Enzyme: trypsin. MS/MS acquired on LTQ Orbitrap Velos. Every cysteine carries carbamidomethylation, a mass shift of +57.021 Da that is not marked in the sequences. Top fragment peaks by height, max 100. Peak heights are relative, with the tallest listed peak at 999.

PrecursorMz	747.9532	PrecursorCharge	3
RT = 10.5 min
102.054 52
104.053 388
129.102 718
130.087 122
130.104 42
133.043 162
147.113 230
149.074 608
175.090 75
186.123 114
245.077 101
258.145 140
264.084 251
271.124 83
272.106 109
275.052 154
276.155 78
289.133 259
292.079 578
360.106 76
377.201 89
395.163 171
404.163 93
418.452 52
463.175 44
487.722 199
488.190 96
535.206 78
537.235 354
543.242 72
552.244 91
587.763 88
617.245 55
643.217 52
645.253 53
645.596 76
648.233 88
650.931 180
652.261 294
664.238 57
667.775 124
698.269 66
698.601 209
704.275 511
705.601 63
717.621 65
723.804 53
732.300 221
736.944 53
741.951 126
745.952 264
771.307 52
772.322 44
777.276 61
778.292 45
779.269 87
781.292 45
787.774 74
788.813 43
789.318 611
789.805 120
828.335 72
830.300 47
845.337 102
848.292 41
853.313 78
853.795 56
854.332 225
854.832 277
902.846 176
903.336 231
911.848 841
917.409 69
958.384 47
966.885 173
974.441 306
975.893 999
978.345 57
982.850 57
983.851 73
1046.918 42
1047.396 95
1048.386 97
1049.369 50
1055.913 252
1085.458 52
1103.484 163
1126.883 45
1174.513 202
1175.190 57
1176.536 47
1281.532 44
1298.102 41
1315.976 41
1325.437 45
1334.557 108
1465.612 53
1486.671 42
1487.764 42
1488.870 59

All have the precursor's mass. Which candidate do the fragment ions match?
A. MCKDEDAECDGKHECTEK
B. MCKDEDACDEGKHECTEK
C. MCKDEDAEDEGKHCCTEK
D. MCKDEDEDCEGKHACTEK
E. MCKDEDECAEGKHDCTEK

E, peptide MCKDEDECAEGKHDCTEK. Ion types: b and y; matched: 19 for A, 17 for B, 17 for C, 19 for D and 30 for E.

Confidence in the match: 99%
Fragment matches: 975.893 y16^2+, 911.848 y15^2+, 129.102 y1-H2O, 789.318 y6, 292.079 b2, 704.275 y17^3+, 104.053 imm(M), 537.235 y4, 974.441 y8, 652.261 y5, 854.832 y14^2+ M+1, 289.133 CK internal, 1055.913 y17^2+, 264.084 a2, 903.336 y15-NH3^2+, 147.113 y1, 854.332 y14^2+, 732.300 y12^2+, 1174.513 y10, 487.722 y8^2+, 650.931 y16^3+, 902.846 y15-H2O^2+, 966.885 y16-H2O^2+, 395.163 y6^2+, 1103.484 y9, 133.043 imm(C(cam)), 258.145 y2-H2O, 741.951 p-H2O^3+, 667.775 y11^2+, 130.087 y1-NH3, 789.805 y13^2+, 186.123 GK internal, 1334.557 y11, 845.337 y14-H2O^2+, 245.077 DE internal, 1048.386 b17^2+, 1047.396 y17-NH3^2+, 404.163 CKD internal, 552.244 y9^2+, 377.201 y3, 587.763 y10^2+, 779.269 b6, 276.155 y2, 535.206 b4, 853.313 b14^2+, 360.106 DED internal, 983.851 b16^2+, 543.242 y9-H2O^2+, 917.409 y7, 664.238 b5, 1085.458 y9-H2O, 102.054 imm(E), 771.307 y6-H2O, 1325.437 b11, 781.292 y13-NH3^2+, 1046.918 y17-H2O^2+